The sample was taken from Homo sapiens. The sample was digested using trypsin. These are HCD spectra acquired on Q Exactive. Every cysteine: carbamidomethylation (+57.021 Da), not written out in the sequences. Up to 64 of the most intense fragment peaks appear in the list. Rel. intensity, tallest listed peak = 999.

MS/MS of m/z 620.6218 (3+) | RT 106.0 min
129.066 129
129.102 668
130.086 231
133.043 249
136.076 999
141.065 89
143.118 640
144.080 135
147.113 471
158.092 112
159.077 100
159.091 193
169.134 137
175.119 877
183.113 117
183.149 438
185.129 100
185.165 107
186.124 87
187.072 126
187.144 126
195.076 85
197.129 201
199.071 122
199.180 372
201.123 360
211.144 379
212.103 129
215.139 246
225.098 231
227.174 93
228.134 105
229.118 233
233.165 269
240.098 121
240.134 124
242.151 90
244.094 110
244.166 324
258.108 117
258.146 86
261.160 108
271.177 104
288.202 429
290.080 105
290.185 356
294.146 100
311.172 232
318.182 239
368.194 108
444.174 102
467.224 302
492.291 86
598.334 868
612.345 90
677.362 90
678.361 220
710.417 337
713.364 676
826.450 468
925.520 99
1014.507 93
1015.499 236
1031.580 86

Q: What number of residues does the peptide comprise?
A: Length: 15 residues.

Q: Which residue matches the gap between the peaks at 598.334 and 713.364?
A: That is a gap of 115.030, so it matches aspartate (D) (residue mass 115.027).

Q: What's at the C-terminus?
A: Arginine, R.

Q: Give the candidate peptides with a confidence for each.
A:
1. ADEQTTCEVLDYFLR [0.99]

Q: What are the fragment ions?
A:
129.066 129 ?
129.102 668 ?
130.086 231 ?
133.043 249 imm. C(cam)
136.076 999 imm. Y
141.065 89 ?
143.118 640 ?
144.080 135 ?
147.113 471 ?
158.092 112 y1-NH3
159.077 100 a2
159.091 193 ?
169.134 137 ?
175.119 877 y1
183.113 117 ?
183.149 438 ?
185.129 100 ?
185.165 107 ?
186.124 87 ?
187.072 126 b2
187.144 126 ?
195.076 85 ?
197.129 201 ?
199.071 122 ?
199.180 372 ?
201.123 360 ?
211.144 379 ?
212.103 129 ?
215.139 246 ?
225.098 231 ?
227.174 93 ?
228.134 105 ?
229.118 233 ?
233.165 269 ?
240.098 121 ?
240.134 124 ?
242.151 90 ?
244.094 110 ?
244.166 324 ?
258.108 117 ?
258.146 86 ?
261.160 108 ?
271.177 104 y2-NH3
288.202 429 y2
290.080 105 ?
290.185 356 ?
294.146 100 ?
311.172 232 ?
318.182 239 ?
368.194 108 ?
444.174 102 b4
467.224 302 ?
492.291 86 ?
598.334 868 y4
612.345 90 ?
677.362 90 ?
678.361 220 ?
710.417 337 ?
713.364 676 y5
826.450 468 y6
925.520 99 y7
1014.507 93 ?
1015.499 236 ?
1031.580 86 ?

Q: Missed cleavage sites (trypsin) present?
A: There are none.

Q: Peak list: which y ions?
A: y1, y2, y4, y5, y6 and y7.

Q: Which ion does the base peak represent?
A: m/z 136.076 represents imm. Y, namely the immonium ion of tyrosine.

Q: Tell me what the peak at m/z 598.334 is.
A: m/z 598.334 = y4; the last 4 residues (YFLR), charge 1+.